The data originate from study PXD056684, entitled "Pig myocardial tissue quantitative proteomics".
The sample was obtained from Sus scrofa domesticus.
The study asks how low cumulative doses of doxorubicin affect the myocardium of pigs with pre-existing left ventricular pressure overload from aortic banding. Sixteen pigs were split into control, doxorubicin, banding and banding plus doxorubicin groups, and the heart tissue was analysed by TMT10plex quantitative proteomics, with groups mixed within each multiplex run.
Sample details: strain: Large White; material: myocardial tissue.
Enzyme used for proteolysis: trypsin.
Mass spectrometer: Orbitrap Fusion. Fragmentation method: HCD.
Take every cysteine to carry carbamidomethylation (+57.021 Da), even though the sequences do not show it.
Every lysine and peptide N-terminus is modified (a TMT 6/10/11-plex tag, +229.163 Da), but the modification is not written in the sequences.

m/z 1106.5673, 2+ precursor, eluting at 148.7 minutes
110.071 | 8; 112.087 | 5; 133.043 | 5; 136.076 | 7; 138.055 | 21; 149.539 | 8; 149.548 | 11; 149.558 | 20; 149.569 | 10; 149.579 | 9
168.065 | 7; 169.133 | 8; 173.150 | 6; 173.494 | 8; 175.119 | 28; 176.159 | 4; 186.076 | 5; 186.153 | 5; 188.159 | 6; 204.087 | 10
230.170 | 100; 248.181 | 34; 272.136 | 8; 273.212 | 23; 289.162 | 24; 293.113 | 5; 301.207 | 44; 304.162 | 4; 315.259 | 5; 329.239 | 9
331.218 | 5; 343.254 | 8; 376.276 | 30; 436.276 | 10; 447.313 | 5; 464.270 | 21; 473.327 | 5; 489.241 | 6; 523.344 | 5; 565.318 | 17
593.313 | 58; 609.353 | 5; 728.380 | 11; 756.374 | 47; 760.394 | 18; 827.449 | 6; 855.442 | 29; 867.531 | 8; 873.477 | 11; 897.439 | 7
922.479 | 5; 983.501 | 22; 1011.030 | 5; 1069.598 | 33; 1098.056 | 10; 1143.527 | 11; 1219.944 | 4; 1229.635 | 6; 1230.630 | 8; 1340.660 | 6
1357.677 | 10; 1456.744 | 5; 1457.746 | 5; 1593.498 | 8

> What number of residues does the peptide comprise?
17 amino acid residues.

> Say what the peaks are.
y1 = 175.12 | y2 = 289.16 | y4 = 489.24 | y7 = 760.39 | y8 = 873.48 | y10 = 1069.60 | y11 = 1229.64 | y12 = 1357.68 | y13 = 1456.74 | b1 = 301.21 | b2 = 464.27 | b3 = 593.31 | b4 = 756.37 | b5 = 855.44 | b6 = 983.50 | b7 = 1143.53 | y2-NH3 = 272.14 | y12-NH3 = 1340.66 | a1 = 273.21 | a2 = 436.28 | a3 = 565.32 | a4 = 728.38 | a5 = 827.45 | precursor-NH3^2 = 1098.06 | int(YE) = 293.11 | imm(R-NH3) = 112.09 | imm(C(cam)) = 133.04 | imm(Y) = 136.08 | intact tag = 230.17 | y11+i = 1230.63 | y13+i = 1457.75

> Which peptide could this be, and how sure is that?
AYEYVQCPVIGTLAENR
Match confidence: almost certain, 99%

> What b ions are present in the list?
b1, b2, b3, b4, b5, b6 and b7.

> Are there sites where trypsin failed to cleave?
There are none.

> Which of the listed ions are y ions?
y1, y2, y4, y7, y8, y10, y11, y12 and y13.